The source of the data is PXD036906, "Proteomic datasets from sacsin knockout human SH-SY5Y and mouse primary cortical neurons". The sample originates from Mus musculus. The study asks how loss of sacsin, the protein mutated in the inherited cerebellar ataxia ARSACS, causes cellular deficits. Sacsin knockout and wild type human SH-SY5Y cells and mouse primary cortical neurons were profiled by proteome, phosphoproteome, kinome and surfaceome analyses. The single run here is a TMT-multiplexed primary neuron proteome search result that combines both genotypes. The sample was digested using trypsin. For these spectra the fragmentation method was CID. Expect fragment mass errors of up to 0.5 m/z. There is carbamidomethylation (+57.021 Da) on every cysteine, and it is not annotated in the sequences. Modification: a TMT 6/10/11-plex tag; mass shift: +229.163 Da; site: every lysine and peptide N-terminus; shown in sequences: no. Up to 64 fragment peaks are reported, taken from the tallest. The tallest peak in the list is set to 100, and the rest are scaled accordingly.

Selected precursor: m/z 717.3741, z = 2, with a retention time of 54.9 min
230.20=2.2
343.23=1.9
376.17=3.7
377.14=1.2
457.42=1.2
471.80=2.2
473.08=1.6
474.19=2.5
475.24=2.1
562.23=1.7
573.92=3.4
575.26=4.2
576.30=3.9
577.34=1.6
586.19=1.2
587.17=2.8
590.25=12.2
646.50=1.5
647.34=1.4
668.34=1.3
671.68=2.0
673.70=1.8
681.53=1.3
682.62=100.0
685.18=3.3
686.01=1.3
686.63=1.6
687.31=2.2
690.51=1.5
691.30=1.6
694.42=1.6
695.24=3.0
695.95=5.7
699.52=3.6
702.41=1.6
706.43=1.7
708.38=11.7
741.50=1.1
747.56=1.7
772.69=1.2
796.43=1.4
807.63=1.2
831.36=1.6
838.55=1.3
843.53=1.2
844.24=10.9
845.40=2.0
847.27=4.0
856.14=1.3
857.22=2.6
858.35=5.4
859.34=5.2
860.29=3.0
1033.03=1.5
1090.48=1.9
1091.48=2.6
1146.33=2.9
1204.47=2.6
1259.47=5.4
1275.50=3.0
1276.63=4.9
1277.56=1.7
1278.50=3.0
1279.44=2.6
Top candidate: GSSEPCWLIR
Estimated confidence: firm, 99%
Calculated monoisotopic mass: 1432.7336 Da
Precursor mass error: +0.1 ppm
Bonds covered: 5 of 9
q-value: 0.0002
Organism: Mus musculus
Stretches of unproven order: G1-E4, W7-L8
Fragment ions: [(587.17, "y4"), (590.25, "b4"), (687.31, "b5"), (708.38, "precursor-18^2+"), (844.24, "y6"), (845.40, "y6 isotope"), (847.27, "b6"), (1146.33, "b8"), (1259.47, "b9")]